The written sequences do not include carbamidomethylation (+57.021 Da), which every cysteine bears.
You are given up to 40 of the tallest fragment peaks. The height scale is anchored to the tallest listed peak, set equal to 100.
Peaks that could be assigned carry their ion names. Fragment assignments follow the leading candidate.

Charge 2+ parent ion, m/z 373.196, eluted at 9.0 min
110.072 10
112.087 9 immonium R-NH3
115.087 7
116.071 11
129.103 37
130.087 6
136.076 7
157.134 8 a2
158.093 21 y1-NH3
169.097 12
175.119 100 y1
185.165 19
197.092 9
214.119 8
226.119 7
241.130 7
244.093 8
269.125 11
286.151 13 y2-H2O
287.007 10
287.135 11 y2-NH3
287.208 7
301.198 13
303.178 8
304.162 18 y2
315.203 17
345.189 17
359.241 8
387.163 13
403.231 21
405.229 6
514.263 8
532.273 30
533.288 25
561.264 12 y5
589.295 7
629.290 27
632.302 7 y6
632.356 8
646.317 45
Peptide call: LAEGAER
How sure: unlikely
Next best: AEAADLR - unlikely; EAAADIR - unlikely
Precursor neutral mass: 744.377 Da

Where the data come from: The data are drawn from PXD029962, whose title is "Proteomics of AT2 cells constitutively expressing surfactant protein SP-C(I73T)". Species of origin: Mus musculus. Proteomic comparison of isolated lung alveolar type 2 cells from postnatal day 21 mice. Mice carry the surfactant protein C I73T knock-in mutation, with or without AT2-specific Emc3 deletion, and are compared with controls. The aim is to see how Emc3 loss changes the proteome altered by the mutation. The sample: strain: C57BL/6J; material: isolated lung alveolar type 2 cells; genotype: Sftpc I73T knock-in with Emc3 deletion in AT2 cells (I73T/CreERT;Emc3 flox/flox). Peptides were produced with trypsin as the protease. Tandem mass spectra were obtained on Q Exactive HF by means of HCD fragmentation.